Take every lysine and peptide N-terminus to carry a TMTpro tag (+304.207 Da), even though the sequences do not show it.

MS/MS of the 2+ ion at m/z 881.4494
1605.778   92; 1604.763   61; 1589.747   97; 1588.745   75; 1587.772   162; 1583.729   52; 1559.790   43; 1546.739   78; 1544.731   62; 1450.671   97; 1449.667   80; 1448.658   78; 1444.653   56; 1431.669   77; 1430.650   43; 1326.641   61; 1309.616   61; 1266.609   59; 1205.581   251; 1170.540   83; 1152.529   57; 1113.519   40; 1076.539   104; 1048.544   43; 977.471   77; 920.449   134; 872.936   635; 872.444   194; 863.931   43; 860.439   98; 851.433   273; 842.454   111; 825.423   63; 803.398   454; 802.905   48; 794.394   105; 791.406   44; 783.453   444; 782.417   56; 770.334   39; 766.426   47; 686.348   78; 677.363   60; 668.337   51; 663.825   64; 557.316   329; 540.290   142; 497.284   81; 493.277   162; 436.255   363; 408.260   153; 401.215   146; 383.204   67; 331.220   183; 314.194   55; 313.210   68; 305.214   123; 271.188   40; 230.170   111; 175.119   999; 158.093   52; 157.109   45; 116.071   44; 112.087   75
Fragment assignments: y1 +R at 175.119; y2 +R at 331.220; y4 +PE at 557.316; y7 +GVE at 842.454; y13 at 1326.641; y13++ at 663.825; b1 +M at 436.255; b2 +G at 493.277; b4 +PS at 677.363; b6 +GG at 791.406; b7 +E at 920.449; b8 +G at 977.471; b9 +V at 1076.539; b10 +E at 1205.581; b12 +PE at 1431.669; b13 +R at 1587.772; b13++ at 794.394; y1-H2O at 157.109; y1-NH3 at 158.093; y2-H2O at 313.210; y2-NH3 at 314.194; y4-NH3 at 540.290; y7-NH3 at 825.423; y13-NH3 at 1309.616; a1 at 408.260; a9 at 1048.544; a13 at 1559.790; precursor-H2O++ at 872.444; precursor-NH3++ at 872.936; int. PER at 383.204; immonium R-NH3 at 112.087; cleaved tag at 305.214
Possible identities:
1. MGPSGGEGVEPERR - 99%
Molecular formula: C66[13C]7H121N21[15N]2O25S
Monoisotopic mass: 1760.8800 Da
Precursor mass error: +2.4 ppm
Matched intensity: 62%
Backbone bonds with an ion: 10 of 13
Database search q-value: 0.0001
Taxon: Mus musculus
Order not shown by the fragments: P3-S4, P11-E12

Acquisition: The biological source of the sample is Mus musculus. Liver fractions run on short gels, in-gel trypsin digestion, TMT 18-plex labelling, pooled, basic pH reverse-phase offline fractionation, nano C18 acidic LC-MS/MS (90 min) in data-dependent HCD mode. Proteolysis was carried out with trypsin. Instrument: Orbitrap Exploris 480, HCD.